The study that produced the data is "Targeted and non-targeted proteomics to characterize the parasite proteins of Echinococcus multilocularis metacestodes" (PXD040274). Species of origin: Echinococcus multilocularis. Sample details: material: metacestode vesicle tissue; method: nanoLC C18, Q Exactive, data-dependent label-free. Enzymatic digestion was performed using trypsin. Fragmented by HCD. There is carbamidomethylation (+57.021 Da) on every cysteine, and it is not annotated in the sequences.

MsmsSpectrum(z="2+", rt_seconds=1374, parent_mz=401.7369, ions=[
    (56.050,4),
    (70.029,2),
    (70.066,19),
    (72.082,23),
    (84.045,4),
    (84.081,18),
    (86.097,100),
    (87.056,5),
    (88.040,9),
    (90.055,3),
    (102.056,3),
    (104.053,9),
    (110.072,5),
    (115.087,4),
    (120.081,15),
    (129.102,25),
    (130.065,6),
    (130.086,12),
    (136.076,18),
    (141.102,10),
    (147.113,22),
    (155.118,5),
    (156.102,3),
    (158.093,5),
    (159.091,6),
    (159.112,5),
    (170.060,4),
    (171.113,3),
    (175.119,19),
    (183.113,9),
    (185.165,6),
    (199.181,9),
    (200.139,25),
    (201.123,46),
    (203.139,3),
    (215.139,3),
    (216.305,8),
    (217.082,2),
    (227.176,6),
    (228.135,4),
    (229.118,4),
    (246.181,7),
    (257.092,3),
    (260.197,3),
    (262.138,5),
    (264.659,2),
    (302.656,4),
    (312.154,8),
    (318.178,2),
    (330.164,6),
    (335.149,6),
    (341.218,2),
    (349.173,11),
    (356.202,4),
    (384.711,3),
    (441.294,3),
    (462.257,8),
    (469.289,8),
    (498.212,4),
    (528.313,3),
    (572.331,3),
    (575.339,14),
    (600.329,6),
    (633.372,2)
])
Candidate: NLLLSDK (prob. 0.75) / NILLSDK (prob. 0.25)
Leucine and isoleucine cannot be told apart here.
Precursor neutral mass: 801.459 Da
Assigned peaks under the best match: 84.08: Imm-K-NH3, 86.10: Imm-L/I, 87.06: a1, 88.04: Imm-D, 129.10: y1-H2O, 130.09: y1-NH3, 147.11: y1, 200.14: a2, 228.14: b2, 262.14: y2, 341.22: b3, 349.17: y3, 462.26: y4, 575.34: y5